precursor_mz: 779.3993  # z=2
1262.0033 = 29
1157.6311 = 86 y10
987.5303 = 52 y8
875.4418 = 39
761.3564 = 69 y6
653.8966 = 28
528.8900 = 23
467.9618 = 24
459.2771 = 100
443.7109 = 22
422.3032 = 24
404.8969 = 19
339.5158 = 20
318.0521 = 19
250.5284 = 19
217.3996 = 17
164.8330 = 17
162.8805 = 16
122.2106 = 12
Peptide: DGDLGLLLGDDWIR
How sure: 60%
Observed mass: 1556.784 Da

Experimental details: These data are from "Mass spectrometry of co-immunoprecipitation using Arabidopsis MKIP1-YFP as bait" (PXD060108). Biological source: Arabidopsis thaliana. Co-immunoprecipitation with anti-YFP beads coupled to shotgun proteomics was used to identify proteins bound to the plastid protein MKIP1 in Arabidopsis lines expressing MKIP1-YFP, with untransformed wild-type (Col-0) plants as controls. Three independent experiments with multiple replicate plants were analysed separately. Experimental condition: strain: Col-0; extract: anti-YFP co-immunoprecipitate. Cleaved with trypsin. Instrument for these spectra: Q Exactive. Fragments with a clear isotope pattern were recalculated as singly charged ions.